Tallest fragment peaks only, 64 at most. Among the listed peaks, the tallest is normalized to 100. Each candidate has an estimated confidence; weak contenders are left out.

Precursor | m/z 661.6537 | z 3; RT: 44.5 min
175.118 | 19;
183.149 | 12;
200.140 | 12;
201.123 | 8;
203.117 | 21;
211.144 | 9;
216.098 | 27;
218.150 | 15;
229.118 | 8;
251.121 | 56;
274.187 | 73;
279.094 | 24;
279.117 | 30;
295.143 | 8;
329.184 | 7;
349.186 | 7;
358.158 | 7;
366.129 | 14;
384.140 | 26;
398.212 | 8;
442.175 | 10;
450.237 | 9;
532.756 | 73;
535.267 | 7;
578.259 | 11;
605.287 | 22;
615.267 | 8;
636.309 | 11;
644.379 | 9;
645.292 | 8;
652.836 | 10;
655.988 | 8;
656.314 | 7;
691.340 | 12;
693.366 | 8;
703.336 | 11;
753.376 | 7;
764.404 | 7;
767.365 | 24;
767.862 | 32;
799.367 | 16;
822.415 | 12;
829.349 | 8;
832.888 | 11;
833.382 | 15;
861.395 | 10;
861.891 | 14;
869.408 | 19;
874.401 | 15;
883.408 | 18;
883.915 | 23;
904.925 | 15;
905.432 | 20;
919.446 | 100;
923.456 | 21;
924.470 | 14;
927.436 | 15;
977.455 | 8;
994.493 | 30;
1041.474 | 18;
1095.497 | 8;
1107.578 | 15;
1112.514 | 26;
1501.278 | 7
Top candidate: RYEEILDAREEEMTAK (90%)
Modifications: none
Molecular formula: C83H135N23O31S
Explained intensity: 36%
Backbone bonds with an ion: 7 of 15
Species: Homo sapiens
Precursor neutral mass: 1981.939 Da
Stretches of unproven order: R1-E3, L6-D7, A8-E12, A15-K16
Ions assigned:
* 200.140 = y2-H2O+
* 201.123 = y2-NH3+
* 218.150 = y2+
* 450.237 = y4+
* 532.756 = y9++
* 578.259 = b4+
* 655.988 = parent-NH3+++
* 691.340 = b5+
* 767.365 = b12++
* 767.862 = y13++
* 832.888 = b13++
* 874.401 = b14-H2O++
* 883.408 = b14++
* 883.915 = b14++ isotope
* 904.925 = y15-H2O++
* 905.432 = y15-H2O++ isotope
* 919.446 = b7+
Looks chimeric with: TNLATENQYLR (2+, m/z 661.84): y1+ 175.118, b2+ 216.098, b3+ 329.184, y5+ 693.366, y6+ 822.415, y7+ 923.456, y8+ 994.493, y9+ 1107.578

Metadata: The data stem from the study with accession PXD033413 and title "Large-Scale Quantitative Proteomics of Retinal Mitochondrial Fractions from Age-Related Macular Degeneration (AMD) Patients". Species sampled: Homo sapiens. The sample: material: retinal pigment epithelium, organelle-enriched fraction; clinical group: no AMD (Minnesota Grading System stage 1). Proteolysis: trypsin. Instrument: Orbitrap Fusion Lumos.